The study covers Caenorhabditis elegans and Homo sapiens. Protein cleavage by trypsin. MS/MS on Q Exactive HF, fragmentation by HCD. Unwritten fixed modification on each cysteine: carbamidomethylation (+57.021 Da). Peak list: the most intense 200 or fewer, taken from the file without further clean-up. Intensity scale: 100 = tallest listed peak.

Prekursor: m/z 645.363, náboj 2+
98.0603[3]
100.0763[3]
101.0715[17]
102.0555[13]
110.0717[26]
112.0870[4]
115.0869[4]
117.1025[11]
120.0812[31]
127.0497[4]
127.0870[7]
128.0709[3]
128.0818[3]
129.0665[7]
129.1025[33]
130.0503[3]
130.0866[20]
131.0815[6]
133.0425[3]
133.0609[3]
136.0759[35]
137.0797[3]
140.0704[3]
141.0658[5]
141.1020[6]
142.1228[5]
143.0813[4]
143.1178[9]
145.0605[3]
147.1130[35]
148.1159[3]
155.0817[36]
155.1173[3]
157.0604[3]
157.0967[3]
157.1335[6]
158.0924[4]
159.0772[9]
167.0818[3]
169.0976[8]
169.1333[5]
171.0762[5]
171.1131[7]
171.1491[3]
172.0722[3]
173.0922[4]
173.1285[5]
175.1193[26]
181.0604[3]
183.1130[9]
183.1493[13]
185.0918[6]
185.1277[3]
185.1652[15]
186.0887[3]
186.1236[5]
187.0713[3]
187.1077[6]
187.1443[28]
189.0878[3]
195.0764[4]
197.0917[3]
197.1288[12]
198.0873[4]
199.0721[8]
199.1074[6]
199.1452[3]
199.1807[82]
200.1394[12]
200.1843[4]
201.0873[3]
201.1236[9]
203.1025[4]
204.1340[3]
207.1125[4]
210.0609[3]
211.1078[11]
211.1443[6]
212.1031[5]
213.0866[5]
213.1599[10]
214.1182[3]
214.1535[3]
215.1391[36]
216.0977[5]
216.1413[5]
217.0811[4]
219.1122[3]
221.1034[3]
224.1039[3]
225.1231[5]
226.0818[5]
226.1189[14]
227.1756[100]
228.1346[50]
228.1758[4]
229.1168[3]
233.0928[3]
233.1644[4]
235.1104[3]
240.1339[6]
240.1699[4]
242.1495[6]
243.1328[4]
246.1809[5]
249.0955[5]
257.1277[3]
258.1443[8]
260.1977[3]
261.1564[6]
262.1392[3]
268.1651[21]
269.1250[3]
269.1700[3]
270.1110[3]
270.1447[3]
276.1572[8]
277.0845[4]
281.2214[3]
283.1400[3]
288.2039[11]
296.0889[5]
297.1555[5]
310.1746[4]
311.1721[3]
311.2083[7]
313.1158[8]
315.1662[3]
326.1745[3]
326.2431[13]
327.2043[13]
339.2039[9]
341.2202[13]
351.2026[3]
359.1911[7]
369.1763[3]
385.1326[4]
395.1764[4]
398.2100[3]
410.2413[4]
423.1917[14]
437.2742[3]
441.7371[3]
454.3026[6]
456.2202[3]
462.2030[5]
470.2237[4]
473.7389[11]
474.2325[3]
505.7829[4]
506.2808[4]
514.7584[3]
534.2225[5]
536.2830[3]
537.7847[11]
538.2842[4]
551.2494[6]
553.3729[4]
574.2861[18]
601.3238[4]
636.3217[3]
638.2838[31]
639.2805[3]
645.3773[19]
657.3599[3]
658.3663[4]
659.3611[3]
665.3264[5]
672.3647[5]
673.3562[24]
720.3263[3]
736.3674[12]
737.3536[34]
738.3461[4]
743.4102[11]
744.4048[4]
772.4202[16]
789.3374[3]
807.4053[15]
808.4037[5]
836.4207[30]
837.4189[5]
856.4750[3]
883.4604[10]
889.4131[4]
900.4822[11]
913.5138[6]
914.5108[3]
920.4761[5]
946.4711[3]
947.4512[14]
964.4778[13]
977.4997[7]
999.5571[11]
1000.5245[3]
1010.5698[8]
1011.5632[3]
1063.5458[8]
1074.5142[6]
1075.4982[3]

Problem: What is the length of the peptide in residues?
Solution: Residues: 11.

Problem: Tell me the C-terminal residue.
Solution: The residue is lysine (K).

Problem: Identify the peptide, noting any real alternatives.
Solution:
1) LLVQVVSQM(ox)EK (confident, 99%)

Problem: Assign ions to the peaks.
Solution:
- b2, 227.1756
- a2, 199.1807
- y1, 147.1130
- y6, 737.3536
- y1-H2O, 129.1025
- y5, 638.2838
- y7, 836.4207
- y6-CH4SO, 673.3562
- y1-NH3, 130.0866
- y5-CH4SO, 574.2861
- imm Q, 101.0715
- y7-CH4SO, 772.4202
- y3, 423.1917
- y8-NH3, 947.4512
- LVQ internal, 341.2202
- VQV internal, 327.2043
- b3, 326.2431
- imm E, 102.0555
- y8, 964.4778
- y8-CH4SO, 900.4822
- y8-H2O 2+, 473.7389
- y9, 1063.5458
- y2-H2O, 258.1443
- y2, 276.1572
- y3-CH4SO, 359.1911
- b4, 454.3026
- y4, 551.2494
- VSQM(ox) internal, 462.2030
- y7 13C, 837.4189
- VSQ-H2O internal, 297.1555
- y4-NH3, 534.2225
- a2 13C, 200.1843
- b5, 553.3729
- VSQ internal, 315.1662
- b4-NH3, 437.2742
- y8-NH3 2+, 474.2325
- y1 13C, 148.1159
- y8-H2O, 946.4711
- y6-NH3, 720.3263
- y6 2+, 369.1763

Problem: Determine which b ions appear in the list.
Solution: b2, b3, b4 and b5.

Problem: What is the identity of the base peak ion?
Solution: m/z 227.1756 represents b2, namely the first 2 residues (LL), charge 1+.